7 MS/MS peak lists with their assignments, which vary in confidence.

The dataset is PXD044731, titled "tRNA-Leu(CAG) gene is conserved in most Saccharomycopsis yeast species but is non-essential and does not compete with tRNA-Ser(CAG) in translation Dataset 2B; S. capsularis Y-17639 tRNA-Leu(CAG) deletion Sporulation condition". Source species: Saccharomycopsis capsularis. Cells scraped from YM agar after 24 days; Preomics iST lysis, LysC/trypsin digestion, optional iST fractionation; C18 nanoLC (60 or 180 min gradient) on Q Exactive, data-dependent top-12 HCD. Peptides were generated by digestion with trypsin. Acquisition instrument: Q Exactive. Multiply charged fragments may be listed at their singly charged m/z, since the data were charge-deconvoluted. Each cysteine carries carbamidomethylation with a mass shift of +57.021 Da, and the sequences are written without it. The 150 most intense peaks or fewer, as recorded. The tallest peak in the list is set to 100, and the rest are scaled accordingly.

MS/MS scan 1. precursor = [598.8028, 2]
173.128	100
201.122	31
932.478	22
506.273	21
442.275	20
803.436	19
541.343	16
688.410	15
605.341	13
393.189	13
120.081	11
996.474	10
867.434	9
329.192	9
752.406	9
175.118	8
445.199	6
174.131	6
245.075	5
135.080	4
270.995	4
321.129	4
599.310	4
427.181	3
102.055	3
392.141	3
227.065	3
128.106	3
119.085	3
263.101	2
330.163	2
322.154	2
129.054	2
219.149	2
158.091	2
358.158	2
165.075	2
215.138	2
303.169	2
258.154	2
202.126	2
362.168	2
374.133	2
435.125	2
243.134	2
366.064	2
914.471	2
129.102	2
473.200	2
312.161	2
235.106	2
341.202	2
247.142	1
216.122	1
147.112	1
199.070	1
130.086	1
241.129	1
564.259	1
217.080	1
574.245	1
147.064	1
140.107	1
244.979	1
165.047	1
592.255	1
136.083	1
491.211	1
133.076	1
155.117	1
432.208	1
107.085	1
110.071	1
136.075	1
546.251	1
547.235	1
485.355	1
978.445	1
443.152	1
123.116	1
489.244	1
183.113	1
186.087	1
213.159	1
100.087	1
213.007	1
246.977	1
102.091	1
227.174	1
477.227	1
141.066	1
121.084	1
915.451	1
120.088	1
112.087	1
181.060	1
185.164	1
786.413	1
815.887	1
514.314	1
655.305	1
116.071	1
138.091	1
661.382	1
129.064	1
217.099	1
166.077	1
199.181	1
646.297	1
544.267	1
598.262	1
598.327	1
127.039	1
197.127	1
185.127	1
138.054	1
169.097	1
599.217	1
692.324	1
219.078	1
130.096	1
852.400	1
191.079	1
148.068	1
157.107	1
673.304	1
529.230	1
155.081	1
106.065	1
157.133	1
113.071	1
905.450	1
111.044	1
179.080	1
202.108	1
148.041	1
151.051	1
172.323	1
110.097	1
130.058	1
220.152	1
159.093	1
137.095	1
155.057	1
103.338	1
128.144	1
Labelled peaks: -
Ranked matches: none found
Neutral mass: 1195.591 Da

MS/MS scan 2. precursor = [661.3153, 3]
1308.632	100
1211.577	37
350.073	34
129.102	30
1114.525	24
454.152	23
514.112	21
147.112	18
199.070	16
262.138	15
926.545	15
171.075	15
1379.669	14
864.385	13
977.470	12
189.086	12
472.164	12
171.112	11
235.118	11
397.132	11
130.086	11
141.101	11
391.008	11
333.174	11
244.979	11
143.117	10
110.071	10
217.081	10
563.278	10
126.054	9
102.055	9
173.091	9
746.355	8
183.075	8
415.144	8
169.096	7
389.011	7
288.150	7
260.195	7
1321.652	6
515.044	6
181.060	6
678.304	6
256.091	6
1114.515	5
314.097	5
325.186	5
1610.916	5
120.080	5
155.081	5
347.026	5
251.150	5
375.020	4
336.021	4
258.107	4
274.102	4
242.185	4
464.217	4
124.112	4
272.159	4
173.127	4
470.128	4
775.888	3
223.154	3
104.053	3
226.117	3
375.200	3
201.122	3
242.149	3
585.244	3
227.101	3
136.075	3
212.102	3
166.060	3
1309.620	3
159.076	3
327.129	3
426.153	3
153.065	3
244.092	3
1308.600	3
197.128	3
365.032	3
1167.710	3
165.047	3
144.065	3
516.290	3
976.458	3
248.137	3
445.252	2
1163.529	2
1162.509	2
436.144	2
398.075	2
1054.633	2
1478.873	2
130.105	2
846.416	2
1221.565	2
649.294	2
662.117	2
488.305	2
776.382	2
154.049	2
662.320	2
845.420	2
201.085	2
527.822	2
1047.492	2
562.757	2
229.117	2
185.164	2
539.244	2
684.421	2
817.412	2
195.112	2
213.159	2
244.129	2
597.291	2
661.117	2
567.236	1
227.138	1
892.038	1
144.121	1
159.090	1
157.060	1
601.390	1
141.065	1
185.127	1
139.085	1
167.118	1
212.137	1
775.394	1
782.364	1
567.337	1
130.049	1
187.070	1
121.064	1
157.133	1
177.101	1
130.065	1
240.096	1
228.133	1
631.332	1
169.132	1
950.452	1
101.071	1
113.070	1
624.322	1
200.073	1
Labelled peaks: y1 +K = 147.112, y2 +D = 262.138, y3 +A = 333.174, y4 +M = 464.217, y5 +V = 563.278, y6 +D = 678.304, y7 +W = 864.385, y8 +L = 977.470, y9 +H = 1114.525, y10 +P = 1211.577, y11 +P = 1308.632, y12 +A = 1379.669, y14^2 +GL = 775.394, b2 +Q[+0.9840]S = 217.081, y1-H2O = 129.102, y1-NH3 = 130.086, y2-H2O = 244.129, y10-H2O^2 = 597.291, b2-H2O = 199.070, b3-H2O = 314.097, b4-H2O = 415.144, b5-H2O = 472.164, b6-H2O = 585.244, a1 = 102.055, a2 = 189.086, internal-TG-H2O = 141.065, internal-AP-CO = 141.101, internal-GL-CO = 143.117, internal-LA-CO = 157.133, internal-TG = 159.076, internal-PP-CO = 167.118, internal-AP = 169.096, internal-GL = 171.112, internal-LA = 185.127, internal-AD = 187.070, internal-PP = 195.112, internal-HL-CO = 223.154, internal-PH = 235.118, internal-GLA = 242.149, internal-HL = 251.150, internal-DTG-H2O = 256.091, internal-TGL = 272.159, internal-DTG = 274.102, internal-PPHL = 445.252, internal-PPHLW = 631.332, internal-PPHLWD = 746.355, M immonium = 104.053, H immonium = 110.071, W immonium = 159.090, internal-GL-CO M+1 = 144.121, b2-H2O M+1 = 200.073
Ranked matches:
  Q[+0.9840]SDTGLAPPHLWDVMADK, probability 0.90
Error: -0.5 ppm | Protein match: 26S proteasome regulatory subunit 7 homolog (DASC09_010910, A0AAV5QGN8) | Neutral mass: 1980.924 Da | Order taken from the database: Q1-S2, D3-T4, G5-L6

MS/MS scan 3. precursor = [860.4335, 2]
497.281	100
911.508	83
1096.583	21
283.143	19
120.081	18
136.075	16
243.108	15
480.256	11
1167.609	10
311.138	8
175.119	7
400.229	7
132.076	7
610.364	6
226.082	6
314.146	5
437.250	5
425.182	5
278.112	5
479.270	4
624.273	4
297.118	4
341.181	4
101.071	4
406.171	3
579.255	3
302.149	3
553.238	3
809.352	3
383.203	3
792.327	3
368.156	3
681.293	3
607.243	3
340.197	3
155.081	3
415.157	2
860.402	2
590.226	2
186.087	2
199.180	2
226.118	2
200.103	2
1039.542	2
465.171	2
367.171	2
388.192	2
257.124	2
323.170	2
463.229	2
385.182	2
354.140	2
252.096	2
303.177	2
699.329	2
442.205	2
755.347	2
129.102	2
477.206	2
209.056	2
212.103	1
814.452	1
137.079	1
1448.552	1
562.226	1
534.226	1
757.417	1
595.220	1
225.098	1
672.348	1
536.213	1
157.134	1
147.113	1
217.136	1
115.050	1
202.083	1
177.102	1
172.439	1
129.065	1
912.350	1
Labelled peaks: y1 +R = 175.119, y3 +GA = 303.177, y4 +P = 400.229, y5 +P = 497.281, y6 +L = 610.364, y8 +GF = 814.452, y9 +P = 911.508, y11 +GQ = 1096.583, y12 +A = 1167.609, b2 +FY = 311.138, b3 +N = 425.182, b4 +Q = 553.238, b5 +A = 624.273, b6 +G = 681.293, b7 +Q = 809.352, y4-NH3 = 383.203, y5-NH3 = 480.256, b4-NH3 = 536.213, b5-NH3 = 607.243, b7-NH3 = 792.327, a2 = 283.143, internal-AG = 129.065, internal-PG = 155.081, internal-GQ = 186.087, internal-QA = 200.103, internal-QP = 226.118, internal-NQ = 243.108, internal-QAG = 257.124, internal-YN = 278.112, internal-PGF = 302.149, internal-NQA = 314.146, internal-PPGA = 323.170, internal-QAGQ = 385.182, internal-YNQ = 406.171, internal-YNQA = 477.206, Q immonium = 101.071, F immonium = 120.081, Y immonium = 136.075, Y immonium M+1 = 137.079
Ranked matches:
  FYNQAGQPGFLPPGAR, probability 0.99
Error: -0.3 ppm | Protein match: Polyadenylate-binding protein (DASC09_002680, A0AAV5QDP0) | Neutral mass: 1718.852 Da | Order taken from the database: F1-Y2, G9-F10, G14-A15

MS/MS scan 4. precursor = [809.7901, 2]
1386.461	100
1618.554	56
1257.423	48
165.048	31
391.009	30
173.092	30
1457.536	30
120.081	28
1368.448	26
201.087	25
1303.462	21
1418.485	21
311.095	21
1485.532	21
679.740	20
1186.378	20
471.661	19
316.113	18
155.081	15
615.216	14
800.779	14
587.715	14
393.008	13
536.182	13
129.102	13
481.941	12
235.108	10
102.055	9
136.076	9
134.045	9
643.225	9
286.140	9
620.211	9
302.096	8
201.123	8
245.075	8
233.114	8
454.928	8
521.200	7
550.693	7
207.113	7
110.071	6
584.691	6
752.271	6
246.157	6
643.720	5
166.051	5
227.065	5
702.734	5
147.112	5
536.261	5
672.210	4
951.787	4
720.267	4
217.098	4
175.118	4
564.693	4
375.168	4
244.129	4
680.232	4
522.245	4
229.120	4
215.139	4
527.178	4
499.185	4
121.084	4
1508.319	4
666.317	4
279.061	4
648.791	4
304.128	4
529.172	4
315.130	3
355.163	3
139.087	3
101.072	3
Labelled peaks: -
Ranked matches: unidentified
Neutral mass: 1617.566 Da

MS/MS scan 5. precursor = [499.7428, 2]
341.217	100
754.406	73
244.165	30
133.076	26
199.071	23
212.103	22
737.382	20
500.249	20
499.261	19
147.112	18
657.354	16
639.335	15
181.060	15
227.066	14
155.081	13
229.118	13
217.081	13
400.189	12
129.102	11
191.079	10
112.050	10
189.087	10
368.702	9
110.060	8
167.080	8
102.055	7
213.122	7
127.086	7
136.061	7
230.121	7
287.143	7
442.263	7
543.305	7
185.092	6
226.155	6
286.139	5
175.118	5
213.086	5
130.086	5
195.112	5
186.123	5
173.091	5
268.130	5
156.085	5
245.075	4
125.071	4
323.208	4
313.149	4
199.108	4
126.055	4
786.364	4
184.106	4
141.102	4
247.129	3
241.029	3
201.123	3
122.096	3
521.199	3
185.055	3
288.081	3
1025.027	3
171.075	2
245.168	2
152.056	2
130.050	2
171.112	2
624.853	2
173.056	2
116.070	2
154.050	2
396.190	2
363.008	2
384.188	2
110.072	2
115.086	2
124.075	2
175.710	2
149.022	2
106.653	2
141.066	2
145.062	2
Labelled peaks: y1 +K = 147.112, y2 +P = 244.165, y3 +P = 341.217, y4 +T = 442.263, y6 +NT = 657.354, y7 +P = 754.406, b2 +ED = 245.075, y1-H2O = 129.102, y1-NH3 = 130.086, y2-H2O = 226.155, y3-H2O = 323.208, y4-NH3^2 = 213.122, y7-NH3 = 737.382, y7-H2O^2 = 368.702, b2-H2O = 227.066, a1 = 102.055, a2 = 217.081, internal-TP-CO = 171.112, internal-PN-CO = 184.106, internal-DP-CO = 185.092, internal-PP = 195.112, internal-TP = 199.108, internal-PN = 212.103, internal-DP = 213.086, internal-PNT = 313.149, y2 M+1 = 245.168
Ranked matches:
  EDPNTTPPK, probability 0.99
Error: -0.6 ppm | Protein match: Argininosuccinate synthase (DASC09_049070, A0AAV5QT51) | Neutral mass: 997.471 Da | Order taken from the database: E1-D2, N4-T5

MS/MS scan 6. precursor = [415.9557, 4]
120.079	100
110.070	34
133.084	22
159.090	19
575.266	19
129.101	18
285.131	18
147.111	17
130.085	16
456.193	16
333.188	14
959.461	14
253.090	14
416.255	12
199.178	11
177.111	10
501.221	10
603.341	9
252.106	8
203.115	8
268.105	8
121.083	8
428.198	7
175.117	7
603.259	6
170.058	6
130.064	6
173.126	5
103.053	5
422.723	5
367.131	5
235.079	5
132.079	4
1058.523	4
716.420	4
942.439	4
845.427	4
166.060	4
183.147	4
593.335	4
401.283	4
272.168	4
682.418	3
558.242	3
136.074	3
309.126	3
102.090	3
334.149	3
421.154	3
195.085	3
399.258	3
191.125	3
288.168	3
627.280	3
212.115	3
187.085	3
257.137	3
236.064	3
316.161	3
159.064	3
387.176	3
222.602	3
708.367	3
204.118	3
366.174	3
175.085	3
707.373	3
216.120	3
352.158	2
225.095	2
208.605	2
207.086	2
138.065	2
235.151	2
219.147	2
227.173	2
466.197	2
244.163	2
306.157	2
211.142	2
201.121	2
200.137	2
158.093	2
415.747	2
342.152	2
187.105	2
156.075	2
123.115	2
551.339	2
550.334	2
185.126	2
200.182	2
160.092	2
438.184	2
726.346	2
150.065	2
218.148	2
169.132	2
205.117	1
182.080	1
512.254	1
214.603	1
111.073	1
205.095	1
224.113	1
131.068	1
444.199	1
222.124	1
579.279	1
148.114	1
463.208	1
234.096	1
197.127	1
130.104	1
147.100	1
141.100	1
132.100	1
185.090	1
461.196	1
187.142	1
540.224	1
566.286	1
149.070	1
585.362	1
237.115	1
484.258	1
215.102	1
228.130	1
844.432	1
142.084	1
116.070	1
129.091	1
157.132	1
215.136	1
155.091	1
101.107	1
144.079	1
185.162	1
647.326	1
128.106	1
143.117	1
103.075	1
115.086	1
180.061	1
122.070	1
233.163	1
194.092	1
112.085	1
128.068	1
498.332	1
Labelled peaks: y1 +K = 147.111, y2 +W = 333.188, y4 +LF = 593.335, y5 +N = 707.373, y6 +H = 844.432, y6^2 = 422.723, y7 +N[+0.9840] = 959.461, y8 +V = 1058.523, b2 +FH = 285.131, b3 +G = 342.152, b5 +GG = 456.193, b6 +F = 603.259, y1-H2O = 129.101, y1-NH3 = 130.085, y2-NH3 = 316.161, y7-NH3 = 942.439, b5-H2O = 438.184, a2 = 257.137, a5 = 428.198, a6 = 575.266, internal-HG = 195.085, internal-NL-CO = 200.137, internal-GF = 205.095, internal-HN-CO = 224.113, internal-N[+0.9840]H-CO = 225.095, internal-NL = 228.130, internal-HN = 252.106, internal-N[+0.9840]H = 253.090, internal-FW-CO = 306.157, internal-HGGG = 309.126, internal-FW = 334.149, internal-VN[+0.9840]H = 352.158, internal-N[+0.9840]HN = 367.131, internal-VN[+0.9840]HN = 466.197, internal-HNLF = 512.254, K immonium = 101.107, H immonium = 110.070, F immonium = 120.079, W immonium = 159.090, H immonium M+1 = 111.073, F immonium M+1 = 121.083, y1-H2O M+1 = 130.104, y1 M+1 = 148.114, W immonium M+1 = 160.092
Ranked matches:
  FHGGGFVN[+0.9840]HNLFWK, probability 0.50
  FHGGGFVNHN[+0.9840]LFWK, probability 0.50
Same sequence; the site is what is uncertain.
Protein match: Superoxide dismutase (DASC09_019920, A0AAV5QJ74) | Neutral mass: 1659.794 Da

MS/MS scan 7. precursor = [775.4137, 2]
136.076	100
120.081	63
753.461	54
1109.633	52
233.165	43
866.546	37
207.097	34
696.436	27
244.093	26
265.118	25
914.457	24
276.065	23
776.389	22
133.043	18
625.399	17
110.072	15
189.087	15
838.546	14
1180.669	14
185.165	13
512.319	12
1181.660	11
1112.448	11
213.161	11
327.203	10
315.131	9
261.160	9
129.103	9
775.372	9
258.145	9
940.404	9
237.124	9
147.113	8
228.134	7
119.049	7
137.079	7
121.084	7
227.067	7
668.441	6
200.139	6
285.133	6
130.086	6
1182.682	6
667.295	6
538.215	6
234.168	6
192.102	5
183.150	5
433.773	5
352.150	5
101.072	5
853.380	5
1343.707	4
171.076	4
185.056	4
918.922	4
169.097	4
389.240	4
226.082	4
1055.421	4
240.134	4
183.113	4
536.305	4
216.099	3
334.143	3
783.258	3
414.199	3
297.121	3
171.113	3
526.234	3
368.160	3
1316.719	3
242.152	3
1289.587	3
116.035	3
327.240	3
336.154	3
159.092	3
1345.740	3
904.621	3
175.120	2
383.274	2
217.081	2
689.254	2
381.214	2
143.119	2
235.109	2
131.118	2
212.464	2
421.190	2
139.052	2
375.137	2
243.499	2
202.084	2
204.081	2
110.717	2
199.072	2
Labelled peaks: y2 +TS = 207.097, b3 +RLL = 383.274, b4 +E = 512.319, b5 +L = 625.399, b6 +A = 696.436, b7 +G = 753.461, b8 +I = 866.546, b8^2 = 433.773, b10 +QD = 1109.633, b11 +A = 1180.669, b12 +Y = 1343.707, y2-H2O = 189.087, y3-H2O = 352.150, y5-H2O = 538.215, a6 = 668.441, a8 = 838.546, internal-GI-CO = 143.119, internal-GI = 171.113, internal-QD-CO = 216.099, internal-AY = 235.109, internal-YT-CO = 237.124, internal-IQ = 242.152, internal-QD = 244.093, internal-YT = 265.118, internal-QDA = 315.131, internal-AYT = 336.154, internal-GIQD = 414.199, Q immonium = 101.072, Y immonium = 136.076, Y immonium M+1 = 137.079
Ranked matches:
  RLLELAGIQDAYTS, probability 0.99
Error: -1.2 ppm | Protein match: Small ribosomal subunit protein uS5 (DASC09_004760, A0AAV5QEY5) | Neutral mass: 1548.813 Da | Order taken from the database: R1-L3, Q9-D10, T13-S14